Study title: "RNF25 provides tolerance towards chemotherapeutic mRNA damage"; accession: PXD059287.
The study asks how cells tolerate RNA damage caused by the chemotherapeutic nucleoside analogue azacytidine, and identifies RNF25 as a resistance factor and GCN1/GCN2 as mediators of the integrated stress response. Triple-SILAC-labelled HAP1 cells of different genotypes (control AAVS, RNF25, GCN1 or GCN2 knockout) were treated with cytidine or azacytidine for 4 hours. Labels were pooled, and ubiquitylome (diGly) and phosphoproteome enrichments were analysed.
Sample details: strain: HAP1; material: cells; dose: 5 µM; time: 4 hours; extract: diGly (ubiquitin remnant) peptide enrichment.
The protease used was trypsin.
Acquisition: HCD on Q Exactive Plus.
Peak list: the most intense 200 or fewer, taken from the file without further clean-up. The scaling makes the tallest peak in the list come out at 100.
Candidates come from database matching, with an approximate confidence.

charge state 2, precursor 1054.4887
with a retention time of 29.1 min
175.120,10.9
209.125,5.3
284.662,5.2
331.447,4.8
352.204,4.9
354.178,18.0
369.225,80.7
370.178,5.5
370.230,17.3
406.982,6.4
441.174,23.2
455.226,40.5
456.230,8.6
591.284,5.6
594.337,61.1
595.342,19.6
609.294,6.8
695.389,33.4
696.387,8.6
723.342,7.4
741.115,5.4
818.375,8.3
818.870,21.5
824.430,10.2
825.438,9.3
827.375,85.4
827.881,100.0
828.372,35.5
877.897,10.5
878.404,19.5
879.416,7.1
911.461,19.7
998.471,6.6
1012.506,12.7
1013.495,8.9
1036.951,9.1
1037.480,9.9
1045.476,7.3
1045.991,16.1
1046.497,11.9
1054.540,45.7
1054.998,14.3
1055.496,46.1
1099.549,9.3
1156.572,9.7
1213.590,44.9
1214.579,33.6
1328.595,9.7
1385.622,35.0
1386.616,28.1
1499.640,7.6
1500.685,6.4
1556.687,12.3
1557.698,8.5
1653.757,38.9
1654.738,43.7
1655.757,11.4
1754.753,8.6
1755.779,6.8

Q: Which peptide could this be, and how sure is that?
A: [Gln->pyro-Glu]-QK[GG]TPGNGDGGSTSETPQPPR
Chance of being right: 0.99
Not ruled out: none

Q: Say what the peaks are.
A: y1 (175.120), y3-NH3 (352.204), b2 (354.178), y3 (369.225), y3 13C (370.230), int PGNGD (441.174), b3 (455.226), b3 13C (456.230), b5-H2O (591.284), y5 (594.337), y5 13C (595.342), b5 (609.294), y6 (695.389), y6 13C (696.387), b6 (723.342), y17-H2O^2 (818.375), y17-NH3^2 (818.870), y7 (824.430), y7 13C (825.438), y17^2 (827.375), y17^2 13C (827.881), y18^2 (877.897), y18^2 13C (878.404), y8 (911.461), y9 (1012.506), precursor-H2O^2 (1045.476), precursor-NH3^2 (1045.991), precursor-NH3^2 13C (1046.497), y10 (1099.549), y11 (1156.572), y12 (1213.590), y13 (1328.595), y14 (1385.622), y14 13C (1386.616), y16 (1556.687), y16 13C (1557.698), y17 (1653.757)